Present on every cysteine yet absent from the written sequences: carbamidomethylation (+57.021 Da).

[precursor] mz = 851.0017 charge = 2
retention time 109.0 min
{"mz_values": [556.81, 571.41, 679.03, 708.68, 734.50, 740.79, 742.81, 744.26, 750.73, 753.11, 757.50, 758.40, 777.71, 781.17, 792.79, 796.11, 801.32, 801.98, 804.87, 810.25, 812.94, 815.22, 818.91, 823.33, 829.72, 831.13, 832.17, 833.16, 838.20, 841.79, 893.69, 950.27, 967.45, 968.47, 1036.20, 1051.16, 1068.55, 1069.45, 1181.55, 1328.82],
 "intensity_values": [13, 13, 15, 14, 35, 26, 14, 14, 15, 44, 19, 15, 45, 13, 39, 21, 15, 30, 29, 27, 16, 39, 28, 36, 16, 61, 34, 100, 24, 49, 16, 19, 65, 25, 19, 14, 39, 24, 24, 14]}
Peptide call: TGLTFITPLWLPTIK 99%
Elemental formula: C84H133N17O20
Backbone bonds with an ion: 7 of 14
From protein: AAA+ ATPase domain-containing protein (PMACD_LOCUS3032, A0A821NVF4)
Observed mass: 1699.989 Da
Annotated peaks:
mz,ion
967.45,y8
831.13,b8
841.79,p-H2O^2
1068.55,y9
734.50,b7
832.17,b8 13C
968.47,y8 13C
1181.55,y10
1069.45,y9 13C
757.50,y6
1328.82,y11
571.41,y5

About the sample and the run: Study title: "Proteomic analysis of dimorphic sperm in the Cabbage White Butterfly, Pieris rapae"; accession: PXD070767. The material is from Pieris rapae rapae. The sample: health: wild-caught adult male. The protease here was trypsin. Instrument = Orbitrap Fusion Lumos; fragmentation = CID. Low-resolution MS/MS; allow 0.5 m/z on fragment masses.